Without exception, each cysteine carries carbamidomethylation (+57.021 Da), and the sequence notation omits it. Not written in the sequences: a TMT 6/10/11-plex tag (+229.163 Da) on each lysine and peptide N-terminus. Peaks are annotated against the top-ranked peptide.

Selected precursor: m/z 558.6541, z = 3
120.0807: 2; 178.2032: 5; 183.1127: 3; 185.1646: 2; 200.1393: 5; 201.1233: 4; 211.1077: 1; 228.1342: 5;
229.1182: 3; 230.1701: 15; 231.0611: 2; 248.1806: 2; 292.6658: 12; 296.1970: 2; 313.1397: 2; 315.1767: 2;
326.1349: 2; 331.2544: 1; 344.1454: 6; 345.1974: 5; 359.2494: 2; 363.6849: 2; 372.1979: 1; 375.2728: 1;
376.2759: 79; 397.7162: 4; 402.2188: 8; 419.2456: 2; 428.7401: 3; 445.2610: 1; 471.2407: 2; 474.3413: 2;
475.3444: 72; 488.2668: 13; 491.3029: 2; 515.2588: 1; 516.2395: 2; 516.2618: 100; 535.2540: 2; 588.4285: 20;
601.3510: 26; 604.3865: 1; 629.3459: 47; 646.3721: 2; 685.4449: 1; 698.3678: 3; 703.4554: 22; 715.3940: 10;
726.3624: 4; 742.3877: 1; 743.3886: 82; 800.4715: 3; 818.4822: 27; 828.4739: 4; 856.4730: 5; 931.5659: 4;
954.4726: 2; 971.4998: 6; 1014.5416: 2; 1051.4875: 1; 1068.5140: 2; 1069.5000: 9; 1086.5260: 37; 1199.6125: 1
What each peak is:
y1 +K: 376.2759
y2 +V: 475.3444
y3 +L: 588.4285
y4 +D: 703.4554
y5 +D: 818.4822
y6 +I: 931.5659
b1 +D: 345.1974
b2 +G: 402.2188
b3 +N: 516.2618
b4 +I: 629.3459
b5 +N: 743.3886
b6 +I: 856.4730
b7 +D: 971.4998
b8 +D: 1086.5260
b9 +L: 1199.6125
y1-NH3: 359.2494
y4-H2O: 685.4449
y5-H2O: 800.4715
b5-NH3: 726.3624
b7-NH3: 954.4726
b8-H2O: 1068.5140
b8-NH3: 1069.5000
a3: 488.2668
a4: 601.3510
a5: 715.3940
a6: 828.4739
int NI-CO: 200.1393
int ID-CO: 201.1233
int NI: 228.1342
int ID: 229.1182
int DD: 231.0611
int IDD: 344.1454
whole tag: 230.1701
Matches:
1. DGNINIDDLVK [very strong, 99%]
PTMs: only the fixed ones
Calculated mass: 1672.9401 Da
Precursor error: +0.2 ppm
Share of listed intensity explained: 90%
Cleavages seen: 10 of 10
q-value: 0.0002
Protein: Mitochondrial proton/calcium exchanger protein (Letm1, Q9Z2I0)
Species: Mus musculus
Stretches of unproven order: none

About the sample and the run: The sample was prepared from Mus musculus. Sample details: run type: fraction series; material: liver; genotype: Hlcs floxed; time: 24 h fasted; tmt mix: eGFP-injected control and iCre-injected Hlcs liver knockout; fraction: 13. enzyme=trypsin. For these measurements the instrument was Orbitrap Fusion Lumos and fragmentation was done by HCD.